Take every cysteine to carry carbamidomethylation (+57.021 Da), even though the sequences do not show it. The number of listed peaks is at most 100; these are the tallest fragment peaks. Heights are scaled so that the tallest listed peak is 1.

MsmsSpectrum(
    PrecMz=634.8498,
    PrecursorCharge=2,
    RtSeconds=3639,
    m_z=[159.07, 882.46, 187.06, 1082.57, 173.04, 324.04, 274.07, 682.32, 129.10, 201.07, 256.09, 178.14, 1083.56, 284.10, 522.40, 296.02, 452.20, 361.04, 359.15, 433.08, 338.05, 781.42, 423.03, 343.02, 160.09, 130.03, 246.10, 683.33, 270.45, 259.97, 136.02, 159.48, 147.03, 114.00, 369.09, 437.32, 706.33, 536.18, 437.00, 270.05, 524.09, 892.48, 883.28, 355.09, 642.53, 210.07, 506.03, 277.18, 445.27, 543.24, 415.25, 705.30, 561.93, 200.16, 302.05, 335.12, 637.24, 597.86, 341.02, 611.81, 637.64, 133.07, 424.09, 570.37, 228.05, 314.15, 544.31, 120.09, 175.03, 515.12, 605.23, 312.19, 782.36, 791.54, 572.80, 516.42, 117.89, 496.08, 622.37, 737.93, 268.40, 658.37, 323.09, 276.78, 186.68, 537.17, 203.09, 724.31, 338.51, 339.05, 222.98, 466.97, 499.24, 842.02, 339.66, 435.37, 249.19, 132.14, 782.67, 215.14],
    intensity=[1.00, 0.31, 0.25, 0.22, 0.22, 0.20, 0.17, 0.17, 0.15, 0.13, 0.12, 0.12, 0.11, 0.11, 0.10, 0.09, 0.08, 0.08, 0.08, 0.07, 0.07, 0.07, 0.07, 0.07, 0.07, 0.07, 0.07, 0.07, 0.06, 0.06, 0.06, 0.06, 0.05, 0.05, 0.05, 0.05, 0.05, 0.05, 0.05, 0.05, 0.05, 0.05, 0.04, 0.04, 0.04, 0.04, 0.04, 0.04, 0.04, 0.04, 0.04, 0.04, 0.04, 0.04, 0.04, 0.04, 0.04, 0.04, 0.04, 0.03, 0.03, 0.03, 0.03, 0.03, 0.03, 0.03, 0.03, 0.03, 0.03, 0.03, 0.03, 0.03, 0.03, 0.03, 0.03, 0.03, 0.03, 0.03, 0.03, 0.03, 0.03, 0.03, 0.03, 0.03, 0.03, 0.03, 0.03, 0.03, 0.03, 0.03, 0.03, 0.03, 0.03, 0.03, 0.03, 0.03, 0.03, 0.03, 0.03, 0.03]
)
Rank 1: SVSLTVCYIVK (99%)
Molecular formula: C57H97N13O17S
Theoretical neutral mass: 1267.6846 Da
Precursor error: +0.3 ppm
Matched intensity: 44%
Bonds covered: 7 of 10
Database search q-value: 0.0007
Neutral mass: 1267.685 Da
Termini: one end was not made by the enzyme
Peak assignments: 129.10 (y1-18), 136.02 (Imm-Y), 147.03 (y1), 159.07 (a2), 187.06 (b2), 256.09 (b3-18), 274.07 (b3), 369.09 (b4-18), 522.40 (y4), 682.32 (y5), 683.33 (y5 isotope), 781.42 (y6), 782.36 (y6 isotope), 882.46 (y7), 883.28 (y7 isotope), 892.48 (b8-18), 1082.57 (y9), 1083.56 (y9 isotope)

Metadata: Proteins were proteolysed with trypsin. Fragmentation was done with HCD. MS2 resolution: low (0.5 m/z tolerance).